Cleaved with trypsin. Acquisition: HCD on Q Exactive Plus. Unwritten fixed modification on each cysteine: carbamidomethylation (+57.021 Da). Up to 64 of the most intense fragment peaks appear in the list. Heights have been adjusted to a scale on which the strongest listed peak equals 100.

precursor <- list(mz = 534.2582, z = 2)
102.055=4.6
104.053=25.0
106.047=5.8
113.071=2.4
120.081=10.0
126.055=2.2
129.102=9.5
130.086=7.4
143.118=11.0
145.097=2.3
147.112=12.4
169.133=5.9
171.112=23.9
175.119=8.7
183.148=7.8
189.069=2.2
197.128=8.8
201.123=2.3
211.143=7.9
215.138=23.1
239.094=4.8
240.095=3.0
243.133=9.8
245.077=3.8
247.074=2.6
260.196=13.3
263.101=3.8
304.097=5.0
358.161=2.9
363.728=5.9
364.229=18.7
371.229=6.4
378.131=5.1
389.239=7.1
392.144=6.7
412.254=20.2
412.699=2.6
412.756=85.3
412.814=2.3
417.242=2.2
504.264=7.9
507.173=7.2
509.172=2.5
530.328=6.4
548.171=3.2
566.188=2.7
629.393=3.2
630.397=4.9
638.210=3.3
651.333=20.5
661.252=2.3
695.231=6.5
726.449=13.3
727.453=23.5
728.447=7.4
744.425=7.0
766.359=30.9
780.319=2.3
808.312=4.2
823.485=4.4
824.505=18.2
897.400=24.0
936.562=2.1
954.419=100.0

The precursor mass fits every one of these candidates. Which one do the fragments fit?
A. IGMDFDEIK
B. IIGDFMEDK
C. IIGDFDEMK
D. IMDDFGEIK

A = IGMDFDEIK. Tally of matched b and y ions: 10 for A, 2 for B, 2 for C and 5 for D.

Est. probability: 0.99
Peaks accounted for:
immonium E: 102.055
immonium M: 104.053
immonium F: 120.081
y1-H2O: 129.102
y1-NH3: 130.086
a2: 143.118
y1: 147.112
b2: 171.112
internal GM: 189.069
internal DE: 245.077
internal MD: 247.074
y2: 260.196
internal DF: 263.101
internal GMD: 304.097
internal DEI: 358.161
y3-H2O: 371.229
internal DFD: 378.131
y3: 389.239
internal FDE: 392.144
y4: 504.264
internal DFDE: 507.173
internal MDFD: 509.172
y5: 651.333
y6: 766.359
a7: 780.319
b7: 808.312
y7: 897.400
y8: 954.419
Likely co-fragmented peptide: ELPPVLIER, 2+, precursor 533.32. Ions: y1 175.119, b2 243.133, y3 417.242, y4 530.328, y5 629.393, y6 726.449